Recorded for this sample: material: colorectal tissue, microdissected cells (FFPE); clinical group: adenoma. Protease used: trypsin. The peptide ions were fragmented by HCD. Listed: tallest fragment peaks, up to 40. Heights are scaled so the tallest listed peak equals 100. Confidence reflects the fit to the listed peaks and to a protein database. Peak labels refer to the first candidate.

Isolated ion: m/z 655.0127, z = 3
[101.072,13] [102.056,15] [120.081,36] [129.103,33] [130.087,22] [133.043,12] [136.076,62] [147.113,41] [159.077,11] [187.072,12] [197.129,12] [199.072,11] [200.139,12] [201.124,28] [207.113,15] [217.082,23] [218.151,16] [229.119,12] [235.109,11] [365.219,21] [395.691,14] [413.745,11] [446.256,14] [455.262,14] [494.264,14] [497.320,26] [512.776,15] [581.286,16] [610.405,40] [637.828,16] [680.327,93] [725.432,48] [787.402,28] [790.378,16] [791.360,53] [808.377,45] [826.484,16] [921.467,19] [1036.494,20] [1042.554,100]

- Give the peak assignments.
  147.113 = y1 +K | 218.151 = y2 +A | 365.219 = y3 +F | 494.264 = y4 +E | 680.327 = y6 +GE | 808.377 = y7 +Q | 921.467 = y8 +I | 1036.494 = y9 +D | 497.320 = b4 | 610.405 = b5 +L | 725.432 = b6 +D | 826.484 = b7 +T | 413.745 = b7++ | 1042.554 = b9 +TD | 129.103 = y1-H2O | 130.087 = y1-NH3 | 200.139 = y2-H2O | 201.124 = y2-NH3 | 790.378 = y7-H2O | 791.360 = y7-NH3 | 395.691 = y7-H2O++ | 455.262 = b8-H2O++ | 512.776 = b9-H2O++ | 159.077 = internal-GE-CO | 187.072 = internal-GE | 199.072 = internal-DT-H2O | 217.082 = internal-DT | 229.119 = internal-LD | 101.072 = imm(Q) | 102.056 = imm(E) | 120.081 = imm(F)

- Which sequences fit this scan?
  1) VRQLLDTTDIQGEEFAK 99%